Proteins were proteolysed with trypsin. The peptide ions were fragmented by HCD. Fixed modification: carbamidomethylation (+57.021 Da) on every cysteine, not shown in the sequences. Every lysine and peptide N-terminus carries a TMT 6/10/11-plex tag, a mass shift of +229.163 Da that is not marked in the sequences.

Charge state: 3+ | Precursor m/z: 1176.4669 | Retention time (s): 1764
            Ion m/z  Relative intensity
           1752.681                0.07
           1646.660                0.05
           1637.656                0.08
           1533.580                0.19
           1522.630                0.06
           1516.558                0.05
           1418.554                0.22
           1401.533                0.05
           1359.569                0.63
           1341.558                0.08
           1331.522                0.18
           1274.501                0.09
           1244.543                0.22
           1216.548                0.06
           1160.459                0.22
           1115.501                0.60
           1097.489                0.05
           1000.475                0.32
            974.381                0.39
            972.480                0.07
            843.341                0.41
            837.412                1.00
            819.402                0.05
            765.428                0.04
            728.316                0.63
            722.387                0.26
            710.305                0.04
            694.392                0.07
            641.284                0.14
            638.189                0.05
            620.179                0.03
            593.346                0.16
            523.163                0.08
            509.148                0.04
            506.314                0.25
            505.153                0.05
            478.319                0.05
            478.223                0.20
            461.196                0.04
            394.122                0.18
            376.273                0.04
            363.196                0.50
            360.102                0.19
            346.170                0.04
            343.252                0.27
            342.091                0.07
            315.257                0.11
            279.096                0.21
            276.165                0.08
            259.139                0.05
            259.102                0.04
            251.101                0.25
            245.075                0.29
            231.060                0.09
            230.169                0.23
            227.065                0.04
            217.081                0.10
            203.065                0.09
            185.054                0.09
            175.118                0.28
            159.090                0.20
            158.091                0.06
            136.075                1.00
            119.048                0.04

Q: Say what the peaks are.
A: 136.075 is imm Y, 158.091 is y1-17, 159.090 is imm W, 175.118 is y1, 185.054 is int DS-18, 203.065 is int DS, 217.081 is int SE, 227.065 is int ED-18, 230.169 is tag ion, 231.060 is int DD, 245.075 is int ED, 251.101 is int YS, 259.102 is int SGN, 259.139 is y2-17, 276.165 is y2, 279.096 is int DY, 315.257 is a1, 342.091 is int DED-18, 343.252 is b1, 346.170 is y3-17, 360.102 is int DED, 363.196 is y3, 394.122 is int DYD, 461.196 is y4-17, 478.223 is y4, 478.319 is a2, 506.314 is b2, 509.148 is int DYDD, 523.163 is int EDYD, 593.346 is b3, 641.284 is y5, 694.392 is a4, 710.305 is y6-18, 722.387 is b4, 728.316 is y6, 819.402 is b5-18, 837.412 is b5, 843.341 is y7, 972.480 is a6, 974.381 is y8, 1000.475 is b6, 1097.489 is b7-18, 1115.501 is b7, 1160.459 is y9, 1216.548 is a8, 1244.543 is b8, 1274.501 is y10, 1331.522 is y11, 1341.558 is b9-18, 1359.569 is b9, 1401.533 is y12-17, 1418.554 is y12, 1516.558 is y13-17, 1522.630 is b10, 1533.580 is y13, 1637.656 is b11, 1646.660 is y14, 1752.681 is b12

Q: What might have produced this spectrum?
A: LYSEDYDEDYDDELDSGNWMDSYDSTR
Confidence: 0.99

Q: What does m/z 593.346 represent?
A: The ion b3 accounts for m/z 593.346: the first 3 residues (LYS), charge 1+.

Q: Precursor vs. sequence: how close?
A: The m/z should be 1176.4737 in theory, so the error is -5.8 ppm.